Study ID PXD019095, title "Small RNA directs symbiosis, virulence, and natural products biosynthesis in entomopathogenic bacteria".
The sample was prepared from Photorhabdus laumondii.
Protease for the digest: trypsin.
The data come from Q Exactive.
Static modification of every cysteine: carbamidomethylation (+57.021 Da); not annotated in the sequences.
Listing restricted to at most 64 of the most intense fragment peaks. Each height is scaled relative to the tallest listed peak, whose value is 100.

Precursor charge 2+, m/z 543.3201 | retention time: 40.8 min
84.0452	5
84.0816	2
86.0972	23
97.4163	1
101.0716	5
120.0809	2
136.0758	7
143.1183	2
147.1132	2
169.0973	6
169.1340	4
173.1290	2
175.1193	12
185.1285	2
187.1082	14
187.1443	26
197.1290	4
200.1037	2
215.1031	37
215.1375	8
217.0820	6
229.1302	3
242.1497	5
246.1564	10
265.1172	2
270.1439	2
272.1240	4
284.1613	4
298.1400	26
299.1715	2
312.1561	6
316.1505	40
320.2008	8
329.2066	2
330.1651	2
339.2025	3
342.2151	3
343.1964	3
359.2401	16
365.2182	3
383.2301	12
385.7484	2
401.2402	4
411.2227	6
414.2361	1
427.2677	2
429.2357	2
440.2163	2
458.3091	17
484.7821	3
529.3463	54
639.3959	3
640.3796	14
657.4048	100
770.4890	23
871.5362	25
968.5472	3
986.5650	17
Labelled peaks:
84.0452  imm(Q-NH3)
86.0972  imm(L/I)
101.0716  imm(Q)
175.1193  y1
185.1285  internal LA
187.1082  a2
187.1443  internal TI-CO
197.1290  internal TI-H2O
200.1037  internal QA
215.1031  b2
215.1375  internal TI
217.0820  internal DT
229.1302  y2-NH3
242.1497  internal IQ
246.1564  y2
298.1400  b3-H2O
299.1715  internal QAV
312.1561  internal DTI-H2O
316.1505  b3
329.2066  y6^2
330.1651  internal DTI
342.2151  y3-NH3
343.1964  internal TIQ
359.2401  y3
385.7484  y7^2
401.2402  a4
411.2227  b4-H2O
414.2361  internal TIQA
427.2677  y8-H2O^2
429.2357  b4
458.3091  y4
484.7821  y9-H2O^2
529.3463  y5
640.3796  y6-NH3
657.4048  y6
770.4890  y7
871.5362  y8
968.5472  y9-H2O
986.5650  y9
Assignment: VDTIQAVLAR (0.99)
Modified residues: none | Elemental formula: C47H84N14O15 | Calculated mass: 1084.6241 Da | Mass error: +1.5 ppm | Share of listed intensity explained: 88% | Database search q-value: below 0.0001 | From protein: Glycine--tRNA ligase beta subunit (glyS, Q7MB99) | Residues: 543-552 | Taxon: Photorhabdus laumondii | Order taken from the database: none